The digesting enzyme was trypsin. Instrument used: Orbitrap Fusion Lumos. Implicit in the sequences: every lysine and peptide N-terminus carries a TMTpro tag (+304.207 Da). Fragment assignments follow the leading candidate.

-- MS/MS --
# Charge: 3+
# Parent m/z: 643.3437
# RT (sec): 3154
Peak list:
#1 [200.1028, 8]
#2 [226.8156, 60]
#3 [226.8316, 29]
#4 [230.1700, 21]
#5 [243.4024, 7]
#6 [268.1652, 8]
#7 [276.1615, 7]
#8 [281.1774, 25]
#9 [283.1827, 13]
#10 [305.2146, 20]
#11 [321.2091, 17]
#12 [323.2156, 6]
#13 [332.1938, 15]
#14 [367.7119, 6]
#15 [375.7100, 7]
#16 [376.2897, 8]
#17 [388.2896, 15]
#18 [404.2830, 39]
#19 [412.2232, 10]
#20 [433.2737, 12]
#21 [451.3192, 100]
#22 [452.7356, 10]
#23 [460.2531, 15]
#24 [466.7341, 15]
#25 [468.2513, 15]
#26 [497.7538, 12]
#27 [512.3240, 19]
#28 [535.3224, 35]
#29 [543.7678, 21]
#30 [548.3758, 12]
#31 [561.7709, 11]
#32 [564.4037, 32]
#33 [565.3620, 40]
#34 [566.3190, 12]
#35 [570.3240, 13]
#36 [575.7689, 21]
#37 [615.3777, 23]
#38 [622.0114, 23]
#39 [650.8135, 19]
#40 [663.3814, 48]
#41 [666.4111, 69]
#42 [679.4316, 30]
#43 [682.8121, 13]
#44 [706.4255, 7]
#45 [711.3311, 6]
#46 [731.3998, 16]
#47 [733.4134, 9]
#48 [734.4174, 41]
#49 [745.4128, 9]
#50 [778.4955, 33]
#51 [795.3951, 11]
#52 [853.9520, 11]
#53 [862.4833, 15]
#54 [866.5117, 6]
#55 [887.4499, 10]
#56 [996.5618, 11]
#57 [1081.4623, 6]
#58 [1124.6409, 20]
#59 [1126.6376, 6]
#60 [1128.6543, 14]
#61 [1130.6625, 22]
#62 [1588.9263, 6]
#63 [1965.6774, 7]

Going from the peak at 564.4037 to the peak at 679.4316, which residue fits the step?
A residue mass of 115.0269, that of aspartate (D), matches the observed gap of 115.0279.

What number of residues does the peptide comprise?
It contains 11 residues.

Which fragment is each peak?
305.2146 = intact tag, 433.2737 = b2, 451.3192 = y1, 466.7341 = b6++, 564.4037 = y2, 575.7689 = b7++, 622.0114 = precursor-CH4SO+++, 679.4316 = y3, 682.8121 = b9++, 731.3998 = b5-CH4SO, 778.4955 = y4, 795.3951 = b5, 996.5618 = y5

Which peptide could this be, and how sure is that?
#1 GAM(+15.99)TNHW(+31.99)VDIK (prob. 0.90)

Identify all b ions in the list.
b2, b5, b6, b7 and b9.

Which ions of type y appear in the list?
y1, y2, y3, y4 and y5.

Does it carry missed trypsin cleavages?
Zero.